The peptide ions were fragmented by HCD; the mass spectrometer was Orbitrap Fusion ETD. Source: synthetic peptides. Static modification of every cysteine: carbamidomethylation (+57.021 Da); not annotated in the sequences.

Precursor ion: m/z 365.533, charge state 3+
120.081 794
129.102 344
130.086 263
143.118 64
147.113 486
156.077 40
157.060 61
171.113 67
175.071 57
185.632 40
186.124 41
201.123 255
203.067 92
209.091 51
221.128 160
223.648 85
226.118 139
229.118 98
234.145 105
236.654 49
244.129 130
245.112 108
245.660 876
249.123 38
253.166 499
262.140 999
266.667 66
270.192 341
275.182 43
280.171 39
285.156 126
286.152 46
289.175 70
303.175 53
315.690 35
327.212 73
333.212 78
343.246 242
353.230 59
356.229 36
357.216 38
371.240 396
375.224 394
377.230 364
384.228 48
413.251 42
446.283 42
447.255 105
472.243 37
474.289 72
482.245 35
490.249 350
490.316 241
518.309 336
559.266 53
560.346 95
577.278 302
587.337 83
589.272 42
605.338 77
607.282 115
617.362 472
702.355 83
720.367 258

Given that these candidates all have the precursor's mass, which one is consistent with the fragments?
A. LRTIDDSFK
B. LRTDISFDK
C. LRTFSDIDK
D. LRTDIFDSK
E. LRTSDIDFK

C, peptide LRTFSDIDK.

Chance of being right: 99%
What each peak is: {"y2": 262.140, "imm(F)": 120.081, "b2-NH3": 253.166, "y1": 147.113, "b3": 371.240, "y3": 375.224, "y4": 490.249, "y1-H2O": 129.102, "b2": 270.192, "b4": 518.309, "y5": 577.278, "y1-NH3": 130.086, "b6": 720.367, "int DI-CO": 201.123, "a3": 343.246, "a4": 490.316, "int TF-CO": 221.128, "y2-H2O": 244.129, "y2-NH3": 245.112, "int DI": 229.118, "int SD": 203.067, "b6-H2O": 702.355, "b5": 605.338, "b3-H2O": 353.230, "int SD-CO": 175.071, "b5++": 303.175, "b3++": 186.124, "int TF": 249.123, "y3-H2O": 357.216, "y4-H2O": 472.243, "y8-H2O++": 482.245}